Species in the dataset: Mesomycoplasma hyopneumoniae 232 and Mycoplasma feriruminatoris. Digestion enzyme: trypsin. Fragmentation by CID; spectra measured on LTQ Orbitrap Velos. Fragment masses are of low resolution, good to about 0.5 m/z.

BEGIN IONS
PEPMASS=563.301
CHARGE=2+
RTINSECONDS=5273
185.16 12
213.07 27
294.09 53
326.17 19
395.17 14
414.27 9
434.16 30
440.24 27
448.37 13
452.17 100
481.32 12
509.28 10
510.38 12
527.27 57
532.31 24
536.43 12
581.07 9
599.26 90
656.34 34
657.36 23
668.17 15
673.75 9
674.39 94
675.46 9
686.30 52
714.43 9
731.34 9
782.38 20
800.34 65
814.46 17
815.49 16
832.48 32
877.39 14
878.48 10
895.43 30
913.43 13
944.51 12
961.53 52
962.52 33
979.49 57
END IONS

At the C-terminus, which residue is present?
Glutamine, symbol Q.

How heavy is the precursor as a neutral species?
1124.587 Da, i.e. (m/z − 1.00728) × 2.

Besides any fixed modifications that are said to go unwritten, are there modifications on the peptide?
The answer is no.

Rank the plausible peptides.
LVINSFGTFQ [firm]

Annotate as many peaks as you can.
m/z 185.16: a2
m/z 213.07: b2
m/z 294.09: y2
m/z 326.17: b3
m/z 395.17: y3
m/z 434.16: y4-H2O
m/z 440.24: b4
m/z 452.17: y4
m/z 509.28: b5-H2O
m/z 527.27: b5
m/z 599.26: y5
m/z 656.34: b6-H2O
m/z 674.39: b6
m/z 675.46: b6 isotope
m/z 686.30: y6
m/z 714.43: b7-NH3
m/z 731.34: b7
m/z 782.38: y7-H2O
m/z 800.34: y7
m/z 814.46: b8-H2O
m/z 832.48: b8
m/z 913.43: y8
m/z 979.49: b9